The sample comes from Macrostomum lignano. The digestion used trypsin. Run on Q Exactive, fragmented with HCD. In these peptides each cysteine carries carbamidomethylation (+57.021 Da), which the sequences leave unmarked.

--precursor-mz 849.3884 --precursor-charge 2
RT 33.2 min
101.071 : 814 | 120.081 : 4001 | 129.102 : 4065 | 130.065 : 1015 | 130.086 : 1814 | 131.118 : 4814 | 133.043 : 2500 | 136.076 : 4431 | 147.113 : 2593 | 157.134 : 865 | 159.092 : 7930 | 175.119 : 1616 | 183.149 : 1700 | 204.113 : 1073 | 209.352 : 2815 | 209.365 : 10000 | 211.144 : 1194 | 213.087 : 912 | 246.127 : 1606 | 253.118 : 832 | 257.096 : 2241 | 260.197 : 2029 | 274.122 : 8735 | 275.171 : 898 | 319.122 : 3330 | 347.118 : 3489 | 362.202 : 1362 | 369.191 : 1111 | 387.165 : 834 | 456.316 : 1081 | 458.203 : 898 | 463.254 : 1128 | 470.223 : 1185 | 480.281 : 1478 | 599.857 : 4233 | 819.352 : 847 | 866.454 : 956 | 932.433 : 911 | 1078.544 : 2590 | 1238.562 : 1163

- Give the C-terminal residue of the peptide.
  K, lysine.

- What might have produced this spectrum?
  ICWCPDEKEGYIK (confidence 99%)

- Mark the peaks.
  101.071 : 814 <?> | 120.081 : 4001 <?> | 129.102 : 4065 <y1-H2O+> | 130.065 : 1015 <?> | 130.086 : 1814 <y1-NH3+> | 131.118 : 4814 <?> | 133.043 : 2500 <C(cam) immonium> | 136.076 : 4431 <Y immonium> | 147.113 : 2593 <y1+> | 157.134 : 865 <?> | 159.092 : 7930 <W immonium> | 175.119 : 1616 <?> | 183.149 : 1700 <?> | 204.113 : 1073 <?> | 209.352 : 2815 <?> | 209.365 : 10000 <?> | 211.144 : 1194 <?> | 213.087 : 912 <?> | 246.127 : 1606 <a2+> | 253.118 : 832 <?> | 257.096 : 2241 <?> | 260.197 : 2029 <y2+> | 274.122 : 8735 <b2+> | 275.171 : 898 <?> | 319.122 : 3330 <?> | 347.118 : 3489 <?> | 362.202 : 1362 <?> | 369.191 : 1111 <?> | 387.165 : 834 <?> | 456.316 : 1081 <?> | 458.203 : 898 <?> | 463.254 : 1128 <y4-NH3+> | 470.223 : 1185 <int PDEK> | 480.281 : 1478 <y4+> | 599.857 : 4233 <?> | 819.352 : 847 <?> | 866.454 : 956 <y7+> | 932.433 : 911 <?> | 1078.544 : 2590 <y9+> | 1238.562 : 1163 <y10+>

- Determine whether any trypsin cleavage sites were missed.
  The sequence shows 1: after K8.

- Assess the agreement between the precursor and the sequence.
  Theoretical m/z 849.3867; mass error +2.0 ppm.

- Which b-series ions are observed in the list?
  b2.